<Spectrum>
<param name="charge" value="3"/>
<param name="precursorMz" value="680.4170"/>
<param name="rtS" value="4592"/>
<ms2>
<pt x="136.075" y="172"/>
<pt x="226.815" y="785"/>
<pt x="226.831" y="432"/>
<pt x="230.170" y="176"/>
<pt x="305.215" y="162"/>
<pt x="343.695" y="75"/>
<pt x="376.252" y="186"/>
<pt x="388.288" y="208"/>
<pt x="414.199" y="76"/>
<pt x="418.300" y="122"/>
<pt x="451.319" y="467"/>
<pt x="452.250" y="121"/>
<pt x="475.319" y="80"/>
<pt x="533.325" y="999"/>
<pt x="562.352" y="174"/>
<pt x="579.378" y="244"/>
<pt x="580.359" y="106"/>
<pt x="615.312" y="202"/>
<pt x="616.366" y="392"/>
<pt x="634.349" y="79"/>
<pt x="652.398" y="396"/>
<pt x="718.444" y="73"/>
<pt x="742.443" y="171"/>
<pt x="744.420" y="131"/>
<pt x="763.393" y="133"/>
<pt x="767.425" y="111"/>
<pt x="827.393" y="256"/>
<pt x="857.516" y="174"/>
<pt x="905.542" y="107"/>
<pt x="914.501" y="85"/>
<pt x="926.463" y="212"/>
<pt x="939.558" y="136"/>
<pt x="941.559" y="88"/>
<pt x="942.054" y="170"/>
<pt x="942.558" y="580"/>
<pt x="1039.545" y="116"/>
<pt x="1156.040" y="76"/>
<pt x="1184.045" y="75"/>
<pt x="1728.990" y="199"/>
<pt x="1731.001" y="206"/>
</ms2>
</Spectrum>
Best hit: (tmtpro)-AVEYFLK(tmtpro)EK(tmtpro)
P(correct): 0.99
Not ruled out: none in contention
Error: +0.4 ppm
Bond coverage: 7 of 8
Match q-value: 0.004
Residues the ladder does not order: L6-K7
Ion assignments: [(451.319, "y1"), (580.359, "y2"), (718.444, "y6(2+)"), (376.252, "b1"), (475.319, "b2"), (767.425, "b4"), (914.501, "b5"), (562.352, "y2-18"), (136.075, "immonium Y"), (305.215, "cleaved tag")]
Likely interfering peptide: (tmtpro)-M(ox)YPDVLQMYQK(tmtpro), 3+, precursor 680.70. Ions: y2 579.378, b2 615.312, y3 742.443, b4 827.393, b5 926.463, b6 1039.545

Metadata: Protein digestion was performed with trypsin. Analysis was carried out on Orbitrap Fusion Lumos.